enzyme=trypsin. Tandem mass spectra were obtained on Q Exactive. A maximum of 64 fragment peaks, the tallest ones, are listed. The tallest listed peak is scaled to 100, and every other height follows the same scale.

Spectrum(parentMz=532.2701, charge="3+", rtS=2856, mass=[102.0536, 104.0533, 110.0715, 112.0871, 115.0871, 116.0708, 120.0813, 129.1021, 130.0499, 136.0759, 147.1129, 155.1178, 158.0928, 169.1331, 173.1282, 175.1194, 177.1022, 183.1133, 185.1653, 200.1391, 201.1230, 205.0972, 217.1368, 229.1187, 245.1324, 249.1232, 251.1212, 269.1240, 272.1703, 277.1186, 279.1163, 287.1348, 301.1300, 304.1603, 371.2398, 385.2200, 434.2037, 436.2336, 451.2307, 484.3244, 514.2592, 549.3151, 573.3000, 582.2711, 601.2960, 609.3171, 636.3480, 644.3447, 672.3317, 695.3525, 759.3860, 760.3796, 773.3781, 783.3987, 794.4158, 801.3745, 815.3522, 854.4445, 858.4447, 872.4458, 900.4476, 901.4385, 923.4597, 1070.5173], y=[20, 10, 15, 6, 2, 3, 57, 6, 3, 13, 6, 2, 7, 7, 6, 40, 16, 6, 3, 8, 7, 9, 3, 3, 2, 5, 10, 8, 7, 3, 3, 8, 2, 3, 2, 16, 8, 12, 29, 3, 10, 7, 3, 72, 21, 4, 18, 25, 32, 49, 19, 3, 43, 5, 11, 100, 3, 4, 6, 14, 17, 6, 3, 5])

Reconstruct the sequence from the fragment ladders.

Precursor neutral mass is 1593.788 Da (m/z 532.2701, charge state 3+).

Series: y; read from: C-terminus; start: water plus a proton (19.018):
y1 175.1194: +156.1016 = R
y2 304.1603: +129.0409 = E
y3 451.2307: +147.0704 = F
y4 582.2711: +131.0404 = M
y5 695.3525: +113.0814 = L/I
y6 794.4158: +99.0633 = V
y7 923.4597: +129.0439 = E
Subtracting the last y ion from MH+: 671.34 = a gap, not read here

b ions read from the N-terminal end; the starting point is a proton (1.007):
b? 385.2200: +384.2127 = a gap, not read here
b? 514.2592: +129.0392 = E
b? 601.2960: +87.0368 = S
b? 672.3317: +71.0357 = A
b? 801.3745: +129.0428 = E
b? 900.4476: +99.0731 = V

What the steps support is {384.2127}ESAEVLMFER; they leave the rest open. Any L could be I.

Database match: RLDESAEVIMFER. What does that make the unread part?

384.2127: RLD, 384.212 by calculation
Whole peptide: calculated 1593.782 Da, measured 1593.788.

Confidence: confident, 99%
Interpreted peaks: immonium E 102.0536, immonium M 104.0533, immonium R-NH3 112.0871, immonium F 120.0813, y1-NH3 158.0928, y1 175.1194, int(LD-CO) 201.1230, int(IM-CO) 217.1368, int(LD) 229.1187, int(IM) 245.1324, b4-NH3²⁺ 249.1232, int(MF-CO) 251.1212, int(FE) 277.1186, int(MF) 279.1163, y2-NH3 287.1348, y2 304.1603, b3 385.2200, y3-NH3 434.2037, y3 451.2307, b4 514.2592, a5 573.3000, y4 582.2711, b5 601.2960, b6 672.3317, y5 695.3525, a7 773.3781, y6 794.4158, b7 801.3745, a8 872.4458, b8 900.4476, y7 923.4597